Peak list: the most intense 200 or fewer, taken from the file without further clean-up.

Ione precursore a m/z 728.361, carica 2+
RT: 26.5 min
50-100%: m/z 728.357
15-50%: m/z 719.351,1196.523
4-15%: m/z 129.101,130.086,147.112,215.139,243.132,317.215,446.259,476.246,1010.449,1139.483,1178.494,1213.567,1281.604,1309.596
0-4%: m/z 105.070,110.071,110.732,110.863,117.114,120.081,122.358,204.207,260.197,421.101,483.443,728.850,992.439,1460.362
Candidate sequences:
#1 EIFDRYGEEGLK, probability 99%
Formula: C65H98N16O22
Share of listed intensity explained: 90%
Bond coverage: 6 of 11
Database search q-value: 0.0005
Protein match: DnaJ homolog subfamily B member 1 (DNAJB1, P25685)
Position in protein: 62-73
Order not fixed by the main ion series: E1-I2, F3-D4, R5-E8
Ions assigned: 147.112 = y1; 260.197 = y2; 317.215 = y3; 446.259 = y4; 476.246 = y8^2+; 1213.567 = y10; 243.132 = b2; 1010.449 = b8; 1139.483 = b9; 1196.523 = b10; 1309.596 = b11; 129.101 = y1-18; 130.086 = y1-17; 992.439 = b8-18; 1178.494 = b10-18; 215.139 = a2; 1281.604 = a11; 719.351 = precursor-18^2+; 728.357 = precursor^2+; 120.081 = imm F

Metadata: The sample material stems from Homo sapiens. Sample details: strain: HEK293T; material: cell lysate immunoprecipitate; genotype: Flag-DCLK1 overexpression; extract: co-immunoprecipitation. The digest was prepared with trypsin. Tandem mass spectra were obtained on Q Exactive Plus by means of HCD fragmentation.